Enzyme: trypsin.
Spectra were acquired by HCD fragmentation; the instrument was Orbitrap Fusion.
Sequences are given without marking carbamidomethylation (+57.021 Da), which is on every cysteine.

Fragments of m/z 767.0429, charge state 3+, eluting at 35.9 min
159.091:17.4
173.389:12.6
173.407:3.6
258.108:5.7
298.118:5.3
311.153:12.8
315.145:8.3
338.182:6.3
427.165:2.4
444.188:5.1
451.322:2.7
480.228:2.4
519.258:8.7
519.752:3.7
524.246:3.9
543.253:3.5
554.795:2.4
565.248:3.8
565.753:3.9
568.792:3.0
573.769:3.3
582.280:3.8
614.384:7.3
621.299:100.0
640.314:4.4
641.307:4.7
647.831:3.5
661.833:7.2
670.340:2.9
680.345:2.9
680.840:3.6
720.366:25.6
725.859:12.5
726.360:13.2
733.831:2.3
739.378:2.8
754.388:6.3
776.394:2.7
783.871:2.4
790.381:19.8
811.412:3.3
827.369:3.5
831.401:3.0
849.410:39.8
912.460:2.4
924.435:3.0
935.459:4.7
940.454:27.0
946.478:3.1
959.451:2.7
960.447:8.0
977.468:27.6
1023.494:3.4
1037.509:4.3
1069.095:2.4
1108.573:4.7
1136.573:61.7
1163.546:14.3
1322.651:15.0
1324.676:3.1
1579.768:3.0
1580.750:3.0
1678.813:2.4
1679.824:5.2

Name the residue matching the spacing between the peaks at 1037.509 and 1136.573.
Measured gap 99.064 versus residue mass 99.068: a match to valine (V).

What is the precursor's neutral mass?
2298.107 Da. Working: subtract the proton mass 1.00728 from the m/z, then multiply by 3.

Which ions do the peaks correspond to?
338.182  y2
524.246  y4
621.299  y5
311.153  y5++
720.366  y6
849.410  y7
977.468  y8
1163.546  y9
582.280  y9++
680.345  y11++
641.307  b6
754.388  b7
811.412  b8
940.454  b9
1037.509  b10
519.258  b10++
1136.573  b11
568.792  b11++
1322.651  b12
661.833  b12++
725.859  b13++
1579.768  b14
790.381  b14++
1678.813  b15
831.401  y7-H2O
959.451  y8-H2O
960.447  y8-NH3
480.228  y8-H2O++
573.769  y9-NH3++
912.460  a9
1108.573  a11
258.108  int QE
315.145  int WQ
444.188  int WQE
543.253  int VWQE
640.314  int PVWQE
739.378  int PVWQEV
159.091  immonium W
680.840  y11++ iso1
726.360  b13++ iso1

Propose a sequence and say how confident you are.
IGFGEHLGEPVWQEVPGEYR (99%)

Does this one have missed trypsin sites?
Missed cleavages: none.

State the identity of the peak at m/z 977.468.
Ion y8 is the peak at m/z 977.468: the last 8 residues (QEVPGEYR), charge 1+.